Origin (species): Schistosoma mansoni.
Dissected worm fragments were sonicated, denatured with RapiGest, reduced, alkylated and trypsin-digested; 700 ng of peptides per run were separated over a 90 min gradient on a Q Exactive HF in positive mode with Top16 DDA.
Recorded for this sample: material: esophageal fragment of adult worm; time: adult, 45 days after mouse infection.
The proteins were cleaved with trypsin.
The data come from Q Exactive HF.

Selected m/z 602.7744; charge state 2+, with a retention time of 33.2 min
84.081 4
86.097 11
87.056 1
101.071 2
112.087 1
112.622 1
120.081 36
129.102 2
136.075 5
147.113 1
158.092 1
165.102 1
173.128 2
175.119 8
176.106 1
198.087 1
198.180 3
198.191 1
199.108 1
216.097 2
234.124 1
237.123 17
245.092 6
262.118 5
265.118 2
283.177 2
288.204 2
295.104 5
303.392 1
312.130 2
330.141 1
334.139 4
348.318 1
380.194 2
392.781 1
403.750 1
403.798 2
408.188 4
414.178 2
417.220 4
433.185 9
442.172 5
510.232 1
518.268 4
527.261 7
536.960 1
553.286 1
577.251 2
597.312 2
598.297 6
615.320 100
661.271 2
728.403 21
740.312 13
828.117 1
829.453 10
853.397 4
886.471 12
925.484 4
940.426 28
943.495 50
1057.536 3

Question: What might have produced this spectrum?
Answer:
  TYSIYC[Carbamidomethyl]QNR (confidence 99%)

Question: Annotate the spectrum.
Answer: y7 940.426, a2 237.123, y5 740.312, imm L/I 86.097, y1 175.119, imm Y 136.075, b3-H2O 334.139, y6 853.397, y3 417.220, y4 577.251, b2 265.118, imm Q 101.071, y1-NH3 158.092, imm R-NH3 112.087, imm N 87.056
Probable co-eluting peptide: FNGGTLPTGANR (2+, m/z 602.81): b2 262.118, y5 518.268, y6 615.320, y7 728.403, y8 829.453, y9 886.471, y10 943.495, y11 1057.536